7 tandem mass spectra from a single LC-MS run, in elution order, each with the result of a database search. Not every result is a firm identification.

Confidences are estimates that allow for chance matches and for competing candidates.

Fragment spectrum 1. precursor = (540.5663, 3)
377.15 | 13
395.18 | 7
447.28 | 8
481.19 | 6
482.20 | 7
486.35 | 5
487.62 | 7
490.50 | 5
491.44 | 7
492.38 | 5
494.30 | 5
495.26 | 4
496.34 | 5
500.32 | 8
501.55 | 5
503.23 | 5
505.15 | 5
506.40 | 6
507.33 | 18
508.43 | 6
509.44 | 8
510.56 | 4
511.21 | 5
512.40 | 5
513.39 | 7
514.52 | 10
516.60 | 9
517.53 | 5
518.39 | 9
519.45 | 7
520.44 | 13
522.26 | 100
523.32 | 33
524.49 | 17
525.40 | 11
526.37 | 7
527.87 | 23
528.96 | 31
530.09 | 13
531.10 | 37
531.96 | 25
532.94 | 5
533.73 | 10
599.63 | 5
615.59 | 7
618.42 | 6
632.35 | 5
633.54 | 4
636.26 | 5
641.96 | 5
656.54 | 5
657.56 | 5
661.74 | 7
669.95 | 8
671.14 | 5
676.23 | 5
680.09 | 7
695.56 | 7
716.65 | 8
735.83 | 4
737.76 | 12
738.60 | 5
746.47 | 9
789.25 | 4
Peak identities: -
Assignment: unknown

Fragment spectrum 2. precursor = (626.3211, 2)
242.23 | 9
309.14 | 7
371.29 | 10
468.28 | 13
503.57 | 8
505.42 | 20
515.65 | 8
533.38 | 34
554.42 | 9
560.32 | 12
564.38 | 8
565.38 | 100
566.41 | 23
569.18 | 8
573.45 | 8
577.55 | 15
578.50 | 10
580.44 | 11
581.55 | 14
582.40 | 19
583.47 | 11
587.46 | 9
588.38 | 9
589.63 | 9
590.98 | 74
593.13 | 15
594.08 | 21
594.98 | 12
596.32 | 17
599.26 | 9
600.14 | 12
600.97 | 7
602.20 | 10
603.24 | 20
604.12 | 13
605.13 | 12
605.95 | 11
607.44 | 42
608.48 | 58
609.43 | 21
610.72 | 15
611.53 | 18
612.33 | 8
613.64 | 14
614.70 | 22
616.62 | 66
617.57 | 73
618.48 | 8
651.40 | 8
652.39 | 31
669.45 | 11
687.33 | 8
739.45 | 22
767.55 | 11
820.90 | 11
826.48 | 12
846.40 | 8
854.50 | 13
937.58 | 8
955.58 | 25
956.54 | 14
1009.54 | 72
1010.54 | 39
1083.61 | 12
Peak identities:
m/z 371.29: y3 +PVR
m/z 468.28: y4 +P
m/z 565.38: y5 +P
m/z 652.39: y6 +S
m/z 739.45: y7 +S
m/z 854.50: y8 +S[+27.9949]
m/z 955.58: y9 +T
m/z 1083.61: y10 +Q
m/z 590.98: y11(2+) +P
m/z 600.14: b6
m/z 687.33: b7 +S
m/z 669.45: b7-18
m/z 617.57: parent-18(2+)
m/z 566.41: y5+i
m/z 956.54: y9+i
Assignment: APQTS[+27.9949]SSPPPVR
Conf.: leaning
Other possibilities: APQT[+27.9949]SSSPPPVR - doubtful; APQTSS[+27.9949]SPPPVR - doubtful
The doubt is over which residue is modified.

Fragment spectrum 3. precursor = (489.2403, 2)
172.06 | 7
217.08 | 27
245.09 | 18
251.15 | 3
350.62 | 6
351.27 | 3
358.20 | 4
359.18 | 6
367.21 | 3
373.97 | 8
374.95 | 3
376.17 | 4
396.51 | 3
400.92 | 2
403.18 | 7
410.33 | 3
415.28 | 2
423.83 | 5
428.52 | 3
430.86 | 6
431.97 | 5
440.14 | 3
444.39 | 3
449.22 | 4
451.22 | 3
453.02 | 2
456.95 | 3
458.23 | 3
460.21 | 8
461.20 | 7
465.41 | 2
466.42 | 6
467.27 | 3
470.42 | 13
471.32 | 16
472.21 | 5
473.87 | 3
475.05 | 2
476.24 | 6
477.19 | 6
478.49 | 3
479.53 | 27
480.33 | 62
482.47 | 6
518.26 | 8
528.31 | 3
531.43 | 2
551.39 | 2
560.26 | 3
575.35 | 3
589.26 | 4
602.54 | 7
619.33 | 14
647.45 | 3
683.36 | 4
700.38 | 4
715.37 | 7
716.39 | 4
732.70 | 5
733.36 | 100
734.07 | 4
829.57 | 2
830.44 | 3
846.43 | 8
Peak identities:
m/z 403.18: y3 +LS[+27.9949]R
m/z 518.26: y4 +D
m/z 619.33: y5 +T
m/z 733.36: y6 +N
m/z 846.43: y7 +I
m/z 245.09: b2 +MI
m/z 359.18: b3 +N
m/z 460.21: b4 +T
m/z 575.35: b5 +D
m/z 715.37: y6-18
m/z 217.08: a2
m/z 480.33: parent-18(2+)
Assignment: MINTDLS[+27.9949]R
Conf.: fairly confident

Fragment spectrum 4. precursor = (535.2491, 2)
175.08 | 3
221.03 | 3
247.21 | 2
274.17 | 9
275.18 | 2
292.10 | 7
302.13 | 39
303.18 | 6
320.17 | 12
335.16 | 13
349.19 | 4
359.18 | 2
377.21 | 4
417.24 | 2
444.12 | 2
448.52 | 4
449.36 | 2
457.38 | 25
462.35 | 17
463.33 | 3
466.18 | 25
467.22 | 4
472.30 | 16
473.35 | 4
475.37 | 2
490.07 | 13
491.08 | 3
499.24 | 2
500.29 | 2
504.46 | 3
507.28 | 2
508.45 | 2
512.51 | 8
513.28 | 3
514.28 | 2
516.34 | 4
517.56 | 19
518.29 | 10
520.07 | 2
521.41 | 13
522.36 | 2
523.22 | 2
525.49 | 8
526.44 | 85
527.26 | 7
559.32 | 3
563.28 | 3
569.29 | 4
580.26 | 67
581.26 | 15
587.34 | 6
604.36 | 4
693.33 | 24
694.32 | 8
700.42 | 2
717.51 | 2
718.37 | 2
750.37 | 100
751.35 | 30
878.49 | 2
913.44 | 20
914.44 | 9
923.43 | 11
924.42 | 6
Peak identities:
m/z 175.08: y1 +R
m/z 335.16: y2 +C[+57.0215]
m/z 466.18: y3 +M
m/z 580.26: y4 +N
m/z 693.33: y5 +L
m/z 750.37: y6 +G
m/z 913.44: y7 +Y
m/z 457.38: y7(2+)
m/z 320.17: b2 +[+27.9949]-KY
m/z 377.21: b3 +G
m/z 604.36: b5 +LN
m/z 563.28: y4-17
m/z 302.13: b2-18
m/z 359.18: b3-18
m/z 472.30: b4-18
m/z 587.34: b5-17
m/z 718.37: b6-17
m/z 292.10: a2
m/z 349.19: a3
m/z 526.44: parent-18(2+)
m/z 467.22: y3+i
m/z 581.26: y4+i
m/z 694.32: y5+i
m/z 751.35: y6+i
m/z 914.44: y7+i
Assignment: [+27.9949]-KYGLNMC[+57.0215]R
Conf.: fairly confident

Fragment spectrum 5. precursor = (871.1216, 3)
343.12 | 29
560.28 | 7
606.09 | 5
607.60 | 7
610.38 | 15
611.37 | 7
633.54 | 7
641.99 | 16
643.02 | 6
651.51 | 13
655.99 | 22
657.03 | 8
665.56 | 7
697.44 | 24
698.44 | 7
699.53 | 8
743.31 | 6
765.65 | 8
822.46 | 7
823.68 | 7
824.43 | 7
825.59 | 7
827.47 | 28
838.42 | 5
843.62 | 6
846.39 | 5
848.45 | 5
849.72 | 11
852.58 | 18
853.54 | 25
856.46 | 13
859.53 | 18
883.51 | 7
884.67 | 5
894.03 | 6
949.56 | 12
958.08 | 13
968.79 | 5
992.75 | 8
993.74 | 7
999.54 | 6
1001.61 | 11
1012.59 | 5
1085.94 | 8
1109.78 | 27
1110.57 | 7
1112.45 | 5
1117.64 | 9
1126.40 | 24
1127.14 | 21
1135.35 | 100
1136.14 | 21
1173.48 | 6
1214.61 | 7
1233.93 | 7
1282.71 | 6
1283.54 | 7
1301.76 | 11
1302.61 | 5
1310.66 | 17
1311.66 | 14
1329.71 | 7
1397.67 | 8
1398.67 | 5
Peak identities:
m/z 343.12: y3 +PVK
m/z 610.38: y6 +PAV
m/z 697.44: y7 +S
m/z 883.51: y8 +W
m/z 1310.66: y12
m/z 655.99: y12(2+)
m/z 1397.67: y13 +S
m/z 699.53: y13(2+)
m/z 1012.59: y19(2+)
m/z 1109.78: y21(2+) +PP
m/z 999.54: b10
m/z 1214.61: b12 +SQ
m/z 1301.76: b13 +S
m/z 651.51: b13(2+)
m/z 743.31: b15(2+) +PS
m/z 958.08: b18(2+) +T[+27.9949]NW
m/z 1001.61: b19(2+) +S
m/z 1135.35: b22(2+) +PAV
m/z 853.54: b9-18
m/z 992.75: b19-18(2+)
m/z 1126.40: y10 or b22-18(2+)
m/z 611.37: y6+i
m/z 698.44: y7+i
m/z 1302.61: b13+i
m/z 1311.66: y12+i
Assignment: KPPAPPSPVQSQSPST[+27.9949]NWSPAVPVK
Conf.: leaning
Other possibilities: KPPAPPSPVQSQSPS[+27.9949]TNWSPAVPVK - doubtful; KPPAPPSPVQSQS[+27.9949]PSTNWSPAVPVK - doubtful
The doubt is over which residue is modified.

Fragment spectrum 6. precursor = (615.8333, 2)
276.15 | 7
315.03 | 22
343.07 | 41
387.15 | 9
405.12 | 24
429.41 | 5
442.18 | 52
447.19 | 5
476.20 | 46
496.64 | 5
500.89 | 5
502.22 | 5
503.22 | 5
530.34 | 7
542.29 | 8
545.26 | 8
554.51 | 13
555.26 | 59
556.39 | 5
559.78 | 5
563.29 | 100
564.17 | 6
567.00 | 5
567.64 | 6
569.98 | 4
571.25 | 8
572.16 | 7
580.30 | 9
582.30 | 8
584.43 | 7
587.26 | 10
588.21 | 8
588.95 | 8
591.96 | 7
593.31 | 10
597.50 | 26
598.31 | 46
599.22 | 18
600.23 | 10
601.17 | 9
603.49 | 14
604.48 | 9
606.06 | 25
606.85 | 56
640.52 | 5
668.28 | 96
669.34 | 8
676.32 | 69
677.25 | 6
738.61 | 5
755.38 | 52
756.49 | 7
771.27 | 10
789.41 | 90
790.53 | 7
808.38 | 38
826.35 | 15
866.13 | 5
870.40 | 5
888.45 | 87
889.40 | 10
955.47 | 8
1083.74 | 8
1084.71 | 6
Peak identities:
m/z 276.15: y2 +EK
m/z 405.12: y3 +E
m/z 476.20: y4 +A
m/z 563.29: y5 +S
m/z 676.32: y6 +L
m/z 789.41: y7 +L
m/z 888.45: y8 +V
m/z 343.07: b3 +[+27.9949]-SNI
m/z 442.18: b4 +V
m/z 555.26: b5 +L
m/z 668.28: b6 +L
m/z 755.38: b7 +S
m/z 826.35: b8 +A
m/z 955.47: b9 +E
m/z 387.15: y3-18
m/z 545.26: y5-18
m/z 870.40: y8-18
m/z 808.38: b8-18
m/z 315.03: a3
m/z 606.85: parent-18(2+)
m/z 556.39: b5+i
m/z 564.17: y5+i
m/z 669.34: b6+i
m/z 677.25: y6+i
m/z 756.49: b7+i
m/z 790.53: y7+i
m/z 889.40: y8+i
Assignment: [+27.9949]-SNIVLLSAEEK
Conf.: fairly confident

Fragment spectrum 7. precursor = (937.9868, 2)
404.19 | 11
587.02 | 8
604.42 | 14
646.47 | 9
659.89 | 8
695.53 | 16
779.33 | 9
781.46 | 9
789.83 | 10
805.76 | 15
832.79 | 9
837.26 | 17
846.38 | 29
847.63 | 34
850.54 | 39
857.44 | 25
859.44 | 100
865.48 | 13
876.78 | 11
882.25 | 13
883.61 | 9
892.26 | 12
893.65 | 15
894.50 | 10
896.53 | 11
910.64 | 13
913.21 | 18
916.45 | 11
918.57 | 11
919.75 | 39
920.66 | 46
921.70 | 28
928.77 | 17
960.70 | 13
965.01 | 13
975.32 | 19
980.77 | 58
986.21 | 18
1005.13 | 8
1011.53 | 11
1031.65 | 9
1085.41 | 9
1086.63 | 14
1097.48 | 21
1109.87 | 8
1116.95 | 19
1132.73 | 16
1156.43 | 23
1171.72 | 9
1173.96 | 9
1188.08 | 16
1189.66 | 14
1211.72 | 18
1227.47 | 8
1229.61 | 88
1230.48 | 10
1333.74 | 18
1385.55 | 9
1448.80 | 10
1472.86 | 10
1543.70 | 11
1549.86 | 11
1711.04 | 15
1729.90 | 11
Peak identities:
m/z 918.57: y8
m/z 1031.65: y9 +L
m/z 1132.73: y10 +T
m/z 1229.61: y11 +P
m/z 646.47: b5
m/z 1086.63: b9
m/z 1385.55: b12 +DLA
m/z 1211.72: y11-18
m/z 1230.48: y11+i
Assignment: [+27.9949]-IFEDIPTLEDLAETLK
Conf.: doubtful

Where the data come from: Origin (species): Homo sapiens. Siglec-7-Fc/anti-FLAG-HRP proximity biotin-tyramide labeling of JVM-3 cells; streptavidin pull-down, short SDS-PAGE, in-gel trypsin digestion; LC-MS/MS on Orbitrap Elite. Sample details: strain: JVM-3; material: cells; treatment: Siglec-7-Fc bait; extract: streptavidin pull-down of proximity-biotinylated proteins. Digestion enzyme: trypsin. These are CID spectra acquired on LTQ Orbitrap Elite. Fragment m/z values are accurate only to about 0.5.